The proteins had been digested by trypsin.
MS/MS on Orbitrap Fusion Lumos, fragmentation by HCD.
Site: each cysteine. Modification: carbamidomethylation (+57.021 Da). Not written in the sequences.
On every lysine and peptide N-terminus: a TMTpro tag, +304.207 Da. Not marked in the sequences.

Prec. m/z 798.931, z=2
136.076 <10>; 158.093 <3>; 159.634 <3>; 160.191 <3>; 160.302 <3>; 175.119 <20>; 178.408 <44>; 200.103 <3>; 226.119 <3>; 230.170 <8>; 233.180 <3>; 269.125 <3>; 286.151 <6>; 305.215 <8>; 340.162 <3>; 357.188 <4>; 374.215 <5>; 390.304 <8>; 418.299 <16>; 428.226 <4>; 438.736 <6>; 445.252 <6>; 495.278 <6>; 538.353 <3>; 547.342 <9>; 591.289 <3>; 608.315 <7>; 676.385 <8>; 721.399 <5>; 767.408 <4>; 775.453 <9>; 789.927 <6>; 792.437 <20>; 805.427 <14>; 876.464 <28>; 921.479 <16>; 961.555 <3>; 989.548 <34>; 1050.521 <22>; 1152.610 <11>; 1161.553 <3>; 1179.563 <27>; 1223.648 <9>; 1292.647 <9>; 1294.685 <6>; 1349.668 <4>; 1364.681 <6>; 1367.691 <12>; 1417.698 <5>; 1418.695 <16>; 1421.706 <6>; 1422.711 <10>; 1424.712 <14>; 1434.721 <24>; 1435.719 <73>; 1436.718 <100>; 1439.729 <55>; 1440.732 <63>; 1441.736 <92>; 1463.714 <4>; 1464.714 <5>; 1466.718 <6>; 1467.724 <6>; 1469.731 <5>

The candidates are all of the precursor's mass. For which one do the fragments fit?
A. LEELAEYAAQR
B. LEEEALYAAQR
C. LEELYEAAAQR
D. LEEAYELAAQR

B, peptide LEEEALYAAQR. Matching b and y ions: 14 for A, 18 for B, 12 for C and 12 for D.

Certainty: confident
Ions assigned: 136.076 [Imm-Y], 158.093 [y1-17], 175.119 [y1], 286.151 [y2-17], 305.215 [tag ion], 357.188 [y3-17], 374.215 [y3], 390.304 [a1], 418.299 [b1], 428.226 [y4-17], 445.252 [y4], 547.342 [b2], 591.289 [y5-17], 608.315 [y5], 676.385 [b3], 721.399 [y6], 789.927 [prec-18^2], 792.437 [y7], 805.427 [b4], 876.464 [b5], 921.479 [y8], 961.555 [a6], 989.548 [b6], 1050.521 [y9], 1152.610 [b7], 1161.553 [y10-18], 1179.563 [y10], 1223.648 [b8], 1294.685 [b9]